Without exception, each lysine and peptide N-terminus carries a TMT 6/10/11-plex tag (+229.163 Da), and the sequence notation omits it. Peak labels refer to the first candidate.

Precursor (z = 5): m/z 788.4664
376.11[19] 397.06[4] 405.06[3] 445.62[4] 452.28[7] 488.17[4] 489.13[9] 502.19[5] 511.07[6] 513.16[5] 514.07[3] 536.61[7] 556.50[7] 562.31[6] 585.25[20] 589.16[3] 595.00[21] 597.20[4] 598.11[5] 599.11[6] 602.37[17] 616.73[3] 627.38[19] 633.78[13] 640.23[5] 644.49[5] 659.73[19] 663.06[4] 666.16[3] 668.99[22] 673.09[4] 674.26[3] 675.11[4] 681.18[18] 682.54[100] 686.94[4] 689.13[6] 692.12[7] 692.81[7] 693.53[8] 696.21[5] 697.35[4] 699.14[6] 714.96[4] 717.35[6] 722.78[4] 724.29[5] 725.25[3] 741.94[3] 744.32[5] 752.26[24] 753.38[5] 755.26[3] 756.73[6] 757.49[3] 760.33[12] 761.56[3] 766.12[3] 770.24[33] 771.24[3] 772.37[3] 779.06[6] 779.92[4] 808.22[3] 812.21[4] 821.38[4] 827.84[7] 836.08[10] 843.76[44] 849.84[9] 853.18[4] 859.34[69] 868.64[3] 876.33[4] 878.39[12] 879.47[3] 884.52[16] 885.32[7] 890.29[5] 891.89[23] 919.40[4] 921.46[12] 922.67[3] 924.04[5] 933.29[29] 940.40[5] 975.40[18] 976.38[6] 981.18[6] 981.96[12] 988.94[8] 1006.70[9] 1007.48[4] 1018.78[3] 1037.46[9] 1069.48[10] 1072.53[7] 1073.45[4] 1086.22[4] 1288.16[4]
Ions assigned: y_5 at 597.20 | y_8 +PLA at 878.39 | y_9 +P at 975.40 | y_10 +P at 1072.53 | y_11++ +P at 585.25 | y_12++ +P at 633.78 | y_13++ +P at 682.54 | y_16++ +PPL at 836.08 | y_17++ +P at 884.52 | y_18++ +P at 933.29 | y_19++ +P at 981.96 | y_29+++ at 1006.70 | b_3 +AVL at 513.16 | b_6 +PPT at 808.22 | b_7 +L at 921.46 | b_13++ at 770.24 | b_14++ +F at 843.76 | b_15++ +P at 891.89 | b_17++ +PP at 988.94 | b_18++ +P at 1037.46 | y_8 isotope at 879.47 | y_9 isotope at 976.38 | y_10 isotope at 1073.45
Proposed peptide: AVLPPTLPQPASHFPPPPPPPPLPPPPPPLAPVLLR (confident)
Matched intensity: 42%
Bonds covered: 17 of 35
Observed mass: 3937.296 Da

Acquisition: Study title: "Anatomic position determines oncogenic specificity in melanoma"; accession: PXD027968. In terms of species, the sample is from Homo sapiens. The sample: strain: WM3918; material: melanoma cells; genotype: CRKL overexpression; extract: anti-V5 immunoprecipitation; multiplexed groups: V5-tagged CRKL bait (6 replicates) and untagged CRKL control (5 replicates). Digestion was done with trypsin. Fragmentation by CID; spectra measured on Orbitrap Fusion Lumos. Fragment m/z values are accurate only to about 0.5.